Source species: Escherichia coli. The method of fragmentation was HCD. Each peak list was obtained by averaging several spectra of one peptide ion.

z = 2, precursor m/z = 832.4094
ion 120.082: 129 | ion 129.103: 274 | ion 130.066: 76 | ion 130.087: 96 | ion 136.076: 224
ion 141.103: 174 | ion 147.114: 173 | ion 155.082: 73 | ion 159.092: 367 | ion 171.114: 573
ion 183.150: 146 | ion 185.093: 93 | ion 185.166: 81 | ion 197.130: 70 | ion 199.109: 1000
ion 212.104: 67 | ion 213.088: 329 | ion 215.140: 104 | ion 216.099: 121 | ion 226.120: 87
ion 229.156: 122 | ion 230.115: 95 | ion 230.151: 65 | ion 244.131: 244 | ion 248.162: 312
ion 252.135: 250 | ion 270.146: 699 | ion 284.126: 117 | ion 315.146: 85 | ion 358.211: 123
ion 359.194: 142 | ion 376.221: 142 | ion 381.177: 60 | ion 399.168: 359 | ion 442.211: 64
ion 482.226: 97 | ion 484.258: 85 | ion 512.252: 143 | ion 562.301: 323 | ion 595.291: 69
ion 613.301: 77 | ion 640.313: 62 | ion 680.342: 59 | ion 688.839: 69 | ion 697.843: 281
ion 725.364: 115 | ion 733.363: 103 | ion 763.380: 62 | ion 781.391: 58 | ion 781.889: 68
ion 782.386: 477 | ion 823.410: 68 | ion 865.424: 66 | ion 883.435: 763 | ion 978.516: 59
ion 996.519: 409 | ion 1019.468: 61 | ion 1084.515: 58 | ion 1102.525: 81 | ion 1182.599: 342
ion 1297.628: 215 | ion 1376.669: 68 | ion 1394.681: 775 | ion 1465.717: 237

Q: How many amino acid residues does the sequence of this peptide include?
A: Residue count: 14.

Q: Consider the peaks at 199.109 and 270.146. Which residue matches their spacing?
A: The step is 71.037; alanine (A) has residue mass 71.037 and matches it.

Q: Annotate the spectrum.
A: y1 +K 147.114, y2 +T 248.162, y3 +Q 376.221, y4 +W 562.301, y5 +Y 725.364, y6 +G 782.386, y7 +T 883.435, y8 +L 996.519, y9 +W 1182.599, y10 +D 1297.628, y11 +P 1394.681, y11++ 697.843, y12 +A 1465.717, y12++ 733.363, y13++ +P 781.889, b2 +TP 199.109, b3 +A 270.146, b5 +PD 482.226, b7 +WL 781.391, b10 +TGY 1102.525, y1-H2O 129.103, y1-NH3 130.087, y2-H2O 230.151, y3-H2O 358.211, y3-NH3 359.194, y7-H2O 865.424, y8-H2O 978.516, y10-H2O++ 640.313, y11-H2O 1376.669, y11-H2O++ 688.839, b3-H2O 252.135, b7-H2O 763.380, b10-H2O 1084.515, a2 171.114, parent-H2O++ 823.410, internal-PD-CO 185.093, internal-LT-H2O 197.130, internal-QT-H2O 212.104, internal-PD 213.088, internal-LT 215.140, internal-QT 230.115, internal-APD 284.126, internal-WQ 315.146, internal-PAPD 381.177, internal-PDW 399.168, internal-PDWL 512.252, internal-PDWLT 613.301, internal-PAPDWL 680.342, immonium Y 136.076, immonium W 159.092

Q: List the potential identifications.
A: TPAPDWLTGYWQTK, probability 0.99

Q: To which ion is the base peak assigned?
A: m/z 199.109 corresponds to b2, i.e. the first 2 residues (TP), charge 1+.

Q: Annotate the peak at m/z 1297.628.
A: m/z 1297.628 is assigned as y10, that is, the last 10 residues (DWLTGYWQTK), charge 1+.

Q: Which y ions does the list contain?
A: y1, y2, y3, y4, y5, y6, y7, y8, y9, y10, y11, y12 and y13.

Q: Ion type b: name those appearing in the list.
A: b2, b3, b5, b7 and b10.